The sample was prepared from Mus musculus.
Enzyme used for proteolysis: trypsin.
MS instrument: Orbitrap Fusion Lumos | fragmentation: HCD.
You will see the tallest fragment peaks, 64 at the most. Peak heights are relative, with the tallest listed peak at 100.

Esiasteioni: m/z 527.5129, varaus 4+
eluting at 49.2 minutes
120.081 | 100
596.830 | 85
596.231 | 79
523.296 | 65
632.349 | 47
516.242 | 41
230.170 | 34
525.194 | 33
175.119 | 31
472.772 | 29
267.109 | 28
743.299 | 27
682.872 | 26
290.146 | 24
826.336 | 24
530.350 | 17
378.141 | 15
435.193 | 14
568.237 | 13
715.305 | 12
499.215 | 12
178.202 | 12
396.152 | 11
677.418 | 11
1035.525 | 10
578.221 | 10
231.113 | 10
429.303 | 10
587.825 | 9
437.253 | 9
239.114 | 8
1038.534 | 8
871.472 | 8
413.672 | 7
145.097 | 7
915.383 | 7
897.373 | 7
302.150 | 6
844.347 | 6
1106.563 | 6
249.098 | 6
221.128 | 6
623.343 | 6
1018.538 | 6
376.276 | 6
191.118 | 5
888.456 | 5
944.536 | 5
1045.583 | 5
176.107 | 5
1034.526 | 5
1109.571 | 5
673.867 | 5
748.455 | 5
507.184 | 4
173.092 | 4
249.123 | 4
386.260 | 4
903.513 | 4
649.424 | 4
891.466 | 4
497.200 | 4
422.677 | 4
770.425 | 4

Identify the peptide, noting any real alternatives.
HEEEAFTAFTAK[TMT6plex]PEDR 0.99

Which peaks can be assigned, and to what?
y1 175.119
y2 290.146
y4 516.242
y5++ 437.253
y6 944.536
y6++ 472.772
y7 1045.583
y7++ 523.296
y8++ 596.830
y9++ 632.349
y10++ 682.872
b2 267.109
b3 396.152
b4 525.194
b5 596.231
b6 743.299
b7 844.347
b7++ 422.677
b8 915.383
y4-NH3 499.215
y8-H2O++ 587.825
y9-H2O++ 623.343
y10-H2O++ 673.867
b2-H2O 249.098
b3-H2O 378.141
b4-H2O 507.184
b5-H2O 578.221
b7-H2O 826.336
b7-H2O++ 413.672
b8-H2O 897.373
a2 239.114
a4 497.200
a5 568.237
a6 715.305
internal-TA-CO 145.097
internal-TA 173.092
internal-FT-CO 221.128
internal-FT-H2O 231.113
internal-FT 249.123
internal-AK[TMT6plex] 429.303
internal-TAK[TMT6plex] 530.350
internal-FTAK[TMT6plex] 677.418
imm(F) 120.081
intact tag 230.170

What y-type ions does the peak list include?
y1, y2, y4, y5, y6, y7, y8, y9 and y10.

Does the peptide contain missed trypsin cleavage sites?
There are none.

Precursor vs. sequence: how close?
The mass error is +0.2 ppm, as the calculated m/z is 527.5128.

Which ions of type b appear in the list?
b2, b3, b4, b5, b6, b7 and b8.